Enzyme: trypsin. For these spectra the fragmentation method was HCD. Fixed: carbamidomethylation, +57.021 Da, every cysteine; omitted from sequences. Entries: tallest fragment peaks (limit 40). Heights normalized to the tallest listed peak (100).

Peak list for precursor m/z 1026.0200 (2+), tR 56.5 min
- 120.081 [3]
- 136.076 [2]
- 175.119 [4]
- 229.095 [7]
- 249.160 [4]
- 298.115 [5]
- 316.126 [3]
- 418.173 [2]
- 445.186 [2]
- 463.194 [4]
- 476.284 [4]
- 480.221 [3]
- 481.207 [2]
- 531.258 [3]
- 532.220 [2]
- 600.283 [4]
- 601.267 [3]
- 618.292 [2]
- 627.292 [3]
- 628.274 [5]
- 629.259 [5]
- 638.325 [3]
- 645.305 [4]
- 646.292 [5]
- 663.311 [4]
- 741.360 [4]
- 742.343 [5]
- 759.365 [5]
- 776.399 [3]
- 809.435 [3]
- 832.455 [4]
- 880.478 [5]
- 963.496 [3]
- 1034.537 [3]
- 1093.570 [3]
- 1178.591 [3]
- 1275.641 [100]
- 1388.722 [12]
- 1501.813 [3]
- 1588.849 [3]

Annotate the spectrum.
1275.641 → y(13)
1388.722 → y(14)
229.095 → b(2)
298.115 → b(3)-H2O
759.365 → b(7)-NH3
646.292 → b(6)-NH3
832.455 → y(8)
645.305 → b(6)-H2O
463.194 → b(4)
175.119 → y(1)
476.284 → y(4)
663.311 → b(6)
316.126 → b(3)
1178.591 → y(12)
1588.849 → y(16)
1501.813 → y(15)
1034.537 → y(10)
120.081 → immonium F
776.399 → b(7)
638.325 → y(13)^2+
963.496 → y(9)
532.220 → b(5)-H2O
445.186 → b(4)-H2O

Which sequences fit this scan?
1. NNSFSLLPGSAMGGLETSLR (confident, 99%)

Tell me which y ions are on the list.
y1, y4, y8, y9, y10, y12, y13, y14, y15 and y16.

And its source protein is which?
Transforming growth factor beta activator LRRC32 (LRRC32, Q14392), residues 545 to 564.

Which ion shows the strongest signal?
Ion: y(13). m/z: 1275.641. Corresponds to the last 13 residues (PGSAMGGLETSLR), charge 1+.

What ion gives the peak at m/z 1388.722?
m/z 1388.722 represents y(14), namely the last 14 residues (LPGSAMGGLETSLR), charge 1+.